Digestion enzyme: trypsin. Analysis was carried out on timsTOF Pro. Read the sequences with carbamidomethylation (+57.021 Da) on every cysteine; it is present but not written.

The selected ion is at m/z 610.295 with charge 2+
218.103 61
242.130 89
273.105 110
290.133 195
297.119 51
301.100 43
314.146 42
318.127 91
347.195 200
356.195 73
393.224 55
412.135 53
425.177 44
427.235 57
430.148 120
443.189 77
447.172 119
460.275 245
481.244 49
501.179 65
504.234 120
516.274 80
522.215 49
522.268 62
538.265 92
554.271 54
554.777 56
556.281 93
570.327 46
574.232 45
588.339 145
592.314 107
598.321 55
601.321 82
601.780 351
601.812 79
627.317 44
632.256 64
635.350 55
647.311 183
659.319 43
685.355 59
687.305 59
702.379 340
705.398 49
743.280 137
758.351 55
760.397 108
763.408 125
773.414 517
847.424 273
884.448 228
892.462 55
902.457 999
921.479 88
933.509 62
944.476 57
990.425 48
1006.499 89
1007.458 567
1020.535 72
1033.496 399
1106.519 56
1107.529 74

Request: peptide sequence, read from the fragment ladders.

The precursor's neutral mass is 1218.575 Da, given m/z 610.295 and charge 2+.

y ladder from the C-terminus, baseline water + proton = 19.018:
y? 347.195: +328.177 = a gap, left open
y? 460.275: +113.080 = L/I
y? 588.339: +128.064 = Q
y? 702.379: +114.040 = N
y? 773.414: +71.035 = A
y? 902.457: +129.043 = E
y? 1033.496: +131.039 = M
Remaining mass between the last y ion and MH+: 186.09 = W

b ions: N-terminus first, starting mass one proton (1.007):
b2 318.127: +317.120 = a gap that fits M + W (order open)
b3 447.172: +129.045 = E
b5 632.256: +185.084 = a gap that fits A + N, or G + Q (order open)

Together the steps give WMEANQL[328.177 Da], with each open stretch written as its mass. Read L as L or I.

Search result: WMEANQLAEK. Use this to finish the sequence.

- AEK: calculated 328.175, observed 328.177
Its calculated mass is 1218.570 Da, and the precursor gives 1218.575.

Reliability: 99%
Labelled peaks: 290.133 a2, 314.146 int(ANQ), 318.127 b2, 347.195 y3, 356.195 int(NQL), 443.189 int(EANQ), 447.172 b3, 460.275 y4, 570.327 y5-18, 588.339 y5, 601.780 precursor-17^2+, 632.256 b5, 685.355 y6-17, 702.379 y6, 743.280 b6-17, 773.414 y7, 884.448 y8-18, 902.457 y8, 1033.496 y9
Another precursor seems to contribute: LVCSLMFHGR (2+), giving 647.311 y5, 760.397 y6, 847.424 y7, 1007.458 y8, 1106.519 y9